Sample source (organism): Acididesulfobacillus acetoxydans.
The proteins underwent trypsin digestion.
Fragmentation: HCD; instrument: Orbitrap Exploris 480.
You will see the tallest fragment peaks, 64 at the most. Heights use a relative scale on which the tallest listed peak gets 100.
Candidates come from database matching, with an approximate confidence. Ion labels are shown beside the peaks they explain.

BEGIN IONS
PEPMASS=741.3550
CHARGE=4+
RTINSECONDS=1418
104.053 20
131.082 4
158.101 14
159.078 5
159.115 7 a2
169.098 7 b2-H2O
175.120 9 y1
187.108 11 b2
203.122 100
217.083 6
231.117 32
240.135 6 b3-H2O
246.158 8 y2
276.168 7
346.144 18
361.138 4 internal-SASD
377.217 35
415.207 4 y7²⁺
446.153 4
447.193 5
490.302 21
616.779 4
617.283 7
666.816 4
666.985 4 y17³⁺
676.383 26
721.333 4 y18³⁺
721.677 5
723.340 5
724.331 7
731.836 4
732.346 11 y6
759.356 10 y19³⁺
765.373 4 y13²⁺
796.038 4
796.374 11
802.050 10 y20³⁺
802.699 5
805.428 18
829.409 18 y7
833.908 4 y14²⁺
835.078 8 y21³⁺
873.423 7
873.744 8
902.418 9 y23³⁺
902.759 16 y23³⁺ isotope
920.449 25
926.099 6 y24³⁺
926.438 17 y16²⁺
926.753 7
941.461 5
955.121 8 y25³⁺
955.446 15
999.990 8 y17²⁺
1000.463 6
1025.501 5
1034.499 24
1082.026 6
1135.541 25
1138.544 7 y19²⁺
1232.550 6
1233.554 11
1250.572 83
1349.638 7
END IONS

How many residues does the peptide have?
Residue count: 26.

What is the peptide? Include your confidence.
VSASDVQNYFNAHKSQYGHPEEVEAR - 99%
Another precursor seems to contribute: MVDTNDEWITTR (2+), giving b2 231.117, y2 276.168, b3 346.144, y3 377.217, b4 447.193, y4 490.302, y5 676.383, y6 805.428, y7 920.449, y8 1034.499, y9 1135.541, y10 1250.572, y11 1349.638